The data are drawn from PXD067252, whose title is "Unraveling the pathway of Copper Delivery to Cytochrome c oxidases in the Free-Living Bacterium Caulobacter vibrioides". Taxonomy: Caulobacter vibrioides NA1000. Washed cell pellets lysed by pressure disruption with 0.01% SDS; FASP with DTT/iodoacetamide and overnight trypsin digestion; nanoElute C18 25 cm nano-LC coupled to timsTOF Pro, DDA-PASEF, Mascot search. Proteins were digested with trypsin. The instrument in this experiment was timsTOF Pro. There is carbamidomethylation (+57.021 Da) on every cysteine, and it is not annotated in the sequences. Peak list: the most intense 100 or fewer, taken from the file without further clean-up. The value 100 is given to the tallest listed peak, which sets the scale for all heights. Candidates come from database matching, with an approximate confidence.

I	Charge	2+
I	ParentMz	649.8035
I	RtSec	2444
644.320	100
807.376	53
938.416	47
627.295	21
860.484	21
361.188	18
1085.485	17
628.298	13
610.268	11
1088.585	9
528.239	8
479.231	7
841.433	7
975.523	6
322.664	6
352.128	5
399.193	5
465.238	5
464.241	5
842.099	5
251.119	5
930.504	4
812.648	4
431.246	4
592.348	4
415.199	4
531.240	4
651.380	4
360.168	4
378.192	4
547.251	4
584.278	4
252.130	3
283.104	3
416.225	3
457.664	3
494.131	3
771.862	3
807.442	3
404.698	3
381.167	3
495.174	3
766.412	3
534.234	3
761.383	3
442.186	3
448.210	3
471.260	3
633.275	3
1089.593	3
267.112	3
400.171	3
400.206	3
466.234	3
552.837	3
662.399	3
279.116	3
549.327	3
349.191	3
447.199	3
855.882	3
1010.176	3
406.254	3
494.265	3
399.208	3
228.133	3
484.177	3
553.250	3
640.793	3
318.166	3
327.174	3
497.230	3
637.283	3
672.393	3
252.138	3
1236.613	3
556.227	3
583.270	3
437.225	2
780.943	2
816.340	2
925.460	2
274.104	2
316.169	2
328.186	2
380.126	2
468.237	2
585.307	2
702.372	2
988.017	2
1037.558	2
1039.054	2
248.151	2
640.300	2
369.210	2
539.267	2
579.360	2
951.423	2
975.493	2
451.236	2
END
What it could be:
1) GGVFMYPWDAR: very high, 99%
PTMs: none; Molecular formula: C61H83N15O15S; Calculated monoisotopic mass: 1297.5914 Da; Precursor mass error: +0.8 ppm; From protein: Fructose-1,6-bisphosphatase class 1 (fbp, Q9A8G9); Position in protein: 259-269; Measured neutral mass: 1297.592 Da; Order taken from the database: G1-V3, D9-R11
Fragment annotation:
547.251,y4
644.320,y5
322.664,y5++
807.376,y6
1085.485,y8
361.188,b4
938.416,b8
627.295,y5-NH3
534.234,y8-H2O++
584.278,y9-NH3++
637.283,b6-H2O
640.793,precursor-H2O++
251.119,internal FM-CO
279.116,internal FM
447.199,internal YPW
628.298,y5-NH3 M+1